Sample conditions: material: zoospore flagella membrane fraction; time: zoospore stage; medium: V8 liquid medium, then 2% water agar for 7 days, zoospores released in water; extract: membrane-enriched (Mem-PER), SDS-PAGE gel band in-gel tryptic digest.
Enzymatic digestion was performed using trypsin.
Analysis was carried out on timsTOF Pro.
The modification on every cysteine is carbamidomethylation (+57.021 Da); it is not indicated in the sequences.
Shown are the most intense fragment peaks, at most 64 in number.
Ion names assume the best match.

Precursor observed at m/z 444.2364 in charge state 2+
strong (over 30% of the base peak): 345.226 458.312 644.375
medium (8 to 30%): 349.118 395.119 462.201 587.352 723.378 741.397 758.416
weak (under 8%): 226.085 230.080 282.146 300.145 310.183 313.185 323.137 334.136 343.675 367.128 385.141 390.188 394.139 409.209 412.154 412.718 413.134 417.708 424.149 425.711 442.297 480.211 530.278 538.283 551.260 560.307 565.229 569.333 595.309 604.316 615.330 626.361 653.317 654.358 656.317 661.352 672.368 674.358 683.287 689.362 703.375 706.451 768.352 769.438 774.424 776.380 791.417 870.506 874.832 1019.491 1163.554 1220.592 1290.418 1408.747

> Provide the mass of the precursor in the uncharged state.
In daltons, 886.458, from (m/z − 1.00728) × 2.

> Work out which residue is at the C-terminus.
Arginine [R].

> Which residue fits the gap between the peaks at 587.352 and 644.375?
gap=57.023; residue=glycine (G); residue mass=57.021

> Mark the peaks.
345.226 = y3+ | 458.312 = y4+ | 587.352 = y5+ | 644.375 = y6+ | 758.416 = y7+ | 626.361 = y6-H2O+ | 741.397 = y7-NH3+ | 226.085 = b2-H2O+ | 412.154 = b4-H2O+ | 413.134 = b4-NH3+

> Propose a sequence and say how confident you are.
ENGELGLR (prob. 0.99)

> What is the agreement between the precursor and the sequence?
Computed m/z 444.2327, giving +8.3 ppm error.

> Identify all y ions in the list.
y3, y4, y5, y6 and y7.